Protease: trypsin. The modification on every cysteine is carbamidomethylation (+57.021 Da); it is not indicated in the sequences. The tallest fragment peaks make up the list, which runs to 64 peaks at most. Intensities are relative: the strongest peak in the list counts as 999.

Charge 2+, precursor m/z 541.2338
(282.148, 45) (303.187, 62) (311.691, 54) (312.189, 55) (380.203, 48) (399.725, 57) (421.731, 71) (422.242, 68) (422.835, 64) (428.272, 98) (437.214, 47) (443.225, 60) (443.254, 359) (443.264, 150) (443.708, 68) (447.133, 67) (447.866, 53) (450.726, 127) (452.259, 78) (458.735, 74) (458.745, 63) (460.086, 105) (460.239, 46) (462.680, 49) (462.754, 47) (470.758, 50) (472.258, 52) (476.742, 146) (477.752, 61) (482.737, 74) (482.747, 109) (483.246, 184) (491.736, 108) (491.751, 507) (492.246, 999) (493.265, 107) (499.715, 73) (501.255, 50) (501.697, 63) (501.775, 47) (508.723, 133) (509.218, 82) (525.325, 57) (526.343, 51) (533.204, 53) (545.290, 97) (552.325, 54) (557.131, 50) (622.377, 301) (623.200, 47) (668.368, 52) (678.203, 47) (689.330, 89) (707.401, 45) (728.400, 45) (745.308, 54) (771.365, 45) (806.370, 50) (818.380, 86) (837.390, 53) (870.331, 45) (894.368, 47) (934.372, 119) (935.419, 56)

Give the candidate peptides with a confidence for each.
T(ph)PT(ph)PPPRR (firm, 98%)

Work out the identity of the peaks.
492.25: precursor-H3PO4^2+
622.38: y5
450.73: y7^2+
460.09: b3
428.27: y3
525.33: y4
311.69: y5^2+

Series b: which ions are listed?
b3.